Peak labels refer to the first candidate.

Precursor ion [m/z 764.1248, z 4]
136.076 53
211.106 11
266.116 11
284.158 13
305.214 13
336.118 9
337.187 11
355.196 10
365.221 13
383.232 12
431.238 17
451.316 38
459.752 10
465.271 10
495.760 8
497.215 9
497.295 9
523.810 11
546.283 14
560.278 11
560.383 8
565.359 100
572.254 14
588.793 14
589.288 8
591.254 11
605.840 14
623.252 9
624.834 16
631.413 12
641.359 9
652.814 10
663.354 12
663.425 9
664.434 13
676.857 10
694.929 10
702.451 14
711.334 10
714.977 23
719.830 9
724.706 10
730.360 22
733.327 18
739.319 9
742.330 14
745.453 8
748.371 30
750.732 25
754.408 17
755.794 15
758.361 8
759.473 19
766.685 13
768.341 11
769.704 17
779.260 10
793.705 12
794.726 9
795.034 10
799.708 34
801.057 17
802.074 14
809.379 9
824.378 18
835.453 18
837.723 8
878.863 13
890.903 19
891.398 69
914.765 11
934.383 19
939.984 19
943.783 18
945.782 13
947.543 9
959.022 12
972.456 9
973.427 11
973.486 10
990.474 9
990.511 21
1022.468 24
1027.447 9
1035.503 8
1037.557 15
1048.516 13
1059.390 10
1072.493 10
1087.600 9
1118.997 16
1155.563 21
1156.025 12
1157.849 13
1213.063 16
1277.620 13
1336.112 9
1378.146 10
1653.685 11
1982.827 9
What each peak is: 451.316 = y1 +K[TMTpro]; 565.359 = y2 +N; 664.434 = y3 +V; 631.413 = b3 +[TMTpro]-LRG; 431.238 = b5^2+ +DD; 990.511 = b6 +E; 495.760 = b6^2+; 560.278 = b7^2+ +E; 588.793 = b8^2+ +G; 733.327 = b10^2+ +EC[Carbamidomethyl]; 890.903 = b13^2+ +SID; 947.543 = y6-64; 973.486 = b6-17; 824.378 = b12-18^2+; 136.076 = Y immonium; 305.214 = whole tag
Peptide call: [TMTpro]-LRGDDEEGEC[Carbamidomethyl]SIDYVEM[Oxidation]AVNK[TMTpro]
How sure: high, 90%
Mods: a TMTpro tag on the N-terminus, carbamidomethylation on C10, oxidation on M17 and a TMTpro tag on K21
Elemental formula: C115[13C]14H207N29[15N]4O47S2
Theoretical neutral mass: 3052.4615 Da
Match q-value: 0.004
Taxon: Homo sapiens
Precursor neutral mass: 3052.470 Da

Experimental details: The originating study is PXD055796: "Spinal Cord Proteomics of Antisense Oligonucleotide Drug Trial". The sample was prepared from Homo sapiens. Experimental condition: run type: fraction series; material: spinal cord tissue; extract: high-pH reversed-phase peptide fraction; fraction: 55. The digestion used trypsin. The instrument in this experiment was Orbitrap Astral; ions were fragmented by HCD.